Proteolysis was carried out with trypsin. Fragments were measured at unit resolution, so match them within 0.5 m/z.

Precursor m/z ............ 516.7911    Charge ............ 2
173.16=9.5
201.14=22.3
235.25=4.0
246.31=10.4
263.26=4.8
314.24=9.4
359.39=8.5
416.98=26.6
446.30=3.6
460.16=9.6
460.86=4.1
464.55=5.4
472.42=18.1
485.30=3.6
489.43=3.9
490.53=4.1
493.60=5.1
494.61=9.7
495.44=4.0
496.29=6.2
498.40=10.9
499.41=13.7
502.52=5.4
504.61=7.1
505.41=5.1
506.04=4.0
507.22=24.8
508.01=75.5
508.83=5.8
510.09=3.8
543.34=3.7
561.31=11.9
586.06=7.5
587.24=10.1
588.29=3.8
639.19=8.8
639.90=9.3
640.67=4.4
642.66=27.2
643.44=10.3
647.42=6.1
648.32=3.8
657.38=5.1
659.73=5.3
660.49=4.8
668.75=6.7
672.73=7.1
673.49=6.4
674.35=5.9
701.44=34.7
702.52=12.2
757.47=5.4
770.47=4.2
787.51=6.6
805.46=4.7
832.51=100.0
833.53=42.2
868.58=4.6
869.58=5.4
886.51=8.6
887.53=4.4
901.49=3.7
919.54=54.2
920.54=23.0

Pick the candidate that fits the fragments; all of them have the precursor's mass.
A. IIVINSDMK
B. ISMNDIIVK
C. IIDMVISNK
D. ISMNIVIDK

Choice B, ISMNDIIVK. b and y ions with a match: 4 for A, 15 for B, 4 for C and 9 for D.

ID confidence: confident
What each peak is:
  246.31 y_2
  359.39 y_3
  472.42 y_4
  701.44 y_6
  832.51 y_7
  416.98 y_7++
  919.54 y_8
  201.14 b_2
  446.30 b_4
  561.31 b_5
  674.35 b_6
  787.51 b_7
  886.51 b_8
  901.49 y_8-H2O
  314.24 b_3-H2O
  543.34 b_5-H2O
  657.38 b_6-NH3
  770.47 b_7-NH3
  868.58 b_8-H2O
  869.58 b_8-NH3
  173.16 a_2
  508.01 precursor-H2O++
  702.52 y_6 isotope
  833.53 y_7 isotope
  887.53 b_8 isotope
  920.54 y_8 isotope